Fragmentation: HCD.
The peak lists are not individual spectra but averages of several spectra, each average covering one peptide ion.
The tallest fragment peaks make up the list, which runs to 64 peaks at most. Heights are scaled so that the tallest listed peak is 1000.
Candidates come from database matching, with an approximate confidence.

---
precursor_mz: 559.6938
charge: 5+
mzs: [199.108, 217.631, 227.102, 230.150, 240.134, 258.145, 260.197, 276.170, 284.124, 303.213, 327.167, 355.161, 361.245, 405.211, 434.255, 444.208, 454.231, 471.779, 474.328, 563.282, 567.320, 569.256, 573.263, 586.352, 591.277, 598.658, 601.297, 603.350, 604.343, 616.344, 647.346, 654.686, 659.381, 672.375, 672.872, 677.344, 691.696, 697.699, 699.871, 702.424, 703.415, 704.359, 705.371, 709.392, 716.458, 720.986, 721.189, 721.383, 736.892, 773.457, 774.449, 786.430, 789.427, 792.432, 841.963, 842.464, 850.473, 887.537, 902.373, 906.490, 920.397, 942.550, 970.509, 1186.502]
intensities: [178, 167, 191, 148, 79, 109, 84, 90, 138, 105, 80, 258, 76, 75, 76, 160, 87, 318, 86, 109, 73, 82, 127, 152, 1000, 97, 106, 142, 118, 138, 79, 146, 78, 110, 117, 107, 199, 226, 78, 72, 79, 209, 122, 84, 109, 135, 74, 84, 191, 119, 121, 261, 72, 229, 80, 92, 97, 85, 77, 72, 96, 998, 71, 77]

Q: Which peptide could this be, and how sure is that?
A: KEEGFIEDFKVEGDTKPELELTLK - confident, 99%

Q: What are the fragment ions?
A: 199.108 is int PE-CO | 227.102 is int PE | 230.150 is a2 | 240.134 is b2-H2O | 258.145 is b2 | 260.197 is y2 | 276.170 is int FK | 361.245 is y3 | 444.208 is b4 | 471.779 is y8++ | 474.328 is y4 | 563.282 is a5 | 567.320 is y15+++ | 573.263 is b5-H2O | 586.352 is y10++ | 591.277 is b5 | 616.344 is y16+++ | 654.686 is y17+++ | 672.375 is y12++ | 672.872 is y12++ isotope | 697.699 is y18+++ | 704.359 is b6 | 705.371 is b6 isotope | 716.458 is y6 | 736.892 is y13++ | 786.430 is y14++ | 841.963 is y15-NH3++ | 842.464 is y15-NH3++ isotope | 850.473 is y15++ | 942.550 is y8

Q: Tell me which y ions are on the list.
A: y2, y3, y4, y6, y8, y10, y12, y13, y14, y15, y16, y17 and y18.